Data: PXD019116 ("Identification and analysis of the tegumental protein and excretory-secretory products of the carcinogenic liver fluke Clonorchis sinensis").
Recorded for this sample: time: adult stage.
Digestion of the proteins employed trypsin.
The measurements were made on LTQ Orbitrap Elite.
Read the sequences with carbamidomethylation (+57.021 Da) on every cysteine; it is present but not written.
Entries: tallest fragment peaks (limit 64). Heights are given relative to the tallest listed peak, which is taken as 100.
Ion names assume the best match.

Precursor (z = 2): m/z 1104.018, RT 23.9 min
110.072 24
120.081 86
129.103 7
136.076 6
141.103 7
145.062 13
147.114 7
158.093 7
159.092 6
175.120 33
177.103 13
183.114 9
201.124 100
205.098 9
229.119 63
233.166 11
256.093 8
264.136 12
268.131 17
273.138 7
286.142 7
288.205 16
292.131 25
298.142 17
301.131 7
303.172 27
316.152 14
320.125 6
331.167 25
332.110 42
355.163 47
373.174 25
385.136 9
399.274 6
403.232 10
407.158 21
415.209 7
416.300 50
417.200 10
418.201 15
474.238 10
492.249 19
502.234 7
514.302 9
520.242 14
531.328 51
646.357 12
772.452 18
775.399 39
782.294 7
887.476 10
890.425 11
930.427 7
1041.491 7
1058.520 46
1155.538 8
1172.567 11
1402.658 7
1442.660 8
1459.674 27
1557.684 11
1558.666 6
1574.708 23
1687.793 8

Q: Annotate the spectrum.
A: y1 (147.114); y3 (416.300); y4 (531.328); y5 (646.357); y6 (775.399); y7 (890.425); y9 (1058.520); y10 (1172.567); y12 (1402.658); y13 (1459.674); y14 (1574.708); y15 (1687.793); b2 (229.119); b3 (316.152); b4 (373.174); b5 (520.242); y1-H2O (129.103); y3-NH3 (399.274); y4-NH3 (514.302); y9-NH3 (1041.491); y10-NH3 (1155.538); y13-NH3 (1442.660); y14-NH3 (1557.684); b3-H2O (298.142); b4-H2O (355.163); b5-H2O (502.234); a2 (201.124); a5 (492.249); int(SG) (145.062); int(GF-CO) (177.103); int(GF) (205.098); int(IDG) (286.142); int(SGF) (292.131); imm. F (120.081)

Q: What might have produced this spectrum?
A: DLSGFIDGTENPADEDDRIK
P(correct): 99%

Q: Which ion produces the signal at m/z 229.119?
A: m/z 229.119 represents b2, namely the first 2 residues (DL), charge 1+.

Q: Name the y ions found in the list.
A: y1, y3, y4, y5, y6, y7, y9, y10, y12, y13, y14 and y15.

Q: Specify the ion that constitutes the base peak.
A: At m/z 201.124 the ion is a2, which denotes the first 2 residues (DL), charge 1+, minus CO.

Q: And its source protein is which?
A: Dye-decolorizing peroxidase YfeX (CSKR_106515, A0A419PJB7, Clonorchis sinensis), residues 330 to 349.